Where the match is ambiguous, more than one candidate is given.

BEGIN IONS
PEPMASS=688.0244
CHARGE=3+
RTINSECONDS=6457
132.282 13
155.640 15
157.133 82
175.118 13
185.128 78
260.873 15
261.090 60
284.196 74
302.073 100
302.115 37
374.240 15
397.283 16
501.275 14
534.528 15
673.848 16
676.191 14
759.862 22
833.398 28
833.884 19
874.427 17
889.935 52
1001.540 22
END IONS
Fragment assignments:
- y1 +R, 175.118
- y7, 874.427
- y12^2+, 673.848
- y14^2+ +GN(+0.98), 759.862
- y15^2+ +F, 833.398
- y16^2+ +L, 889.935
- b2 +AI, 185.128
- b3 +V, 284.196
- b4 +L, 397.283
- a2, 157.133
- internal-WD, 302.115
Matches:
#1 AIVLFGN(+0.98)ASDKAWDLVADR (confidence 85%)
#2 another sequence or form (confidence 15%)
Molecular formula: C93H144N24O29 | Backbone bonds with an ion: 7 of 18 | Protein's organism: Liquorilactobacillus hordei | Precursor neutral mass: 2061.051 Da | Residues the ladder does not order: A1-I2, G6-N7, A8-A12, W13-D18

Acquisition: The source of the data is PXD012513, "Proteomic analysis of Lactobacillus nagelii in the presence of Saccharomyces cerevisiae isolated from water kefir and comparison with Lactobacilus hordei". The protein sample was treated with trypsin for digestion. The spectra come from Q Exactive HF, and fragmentation was by HCD.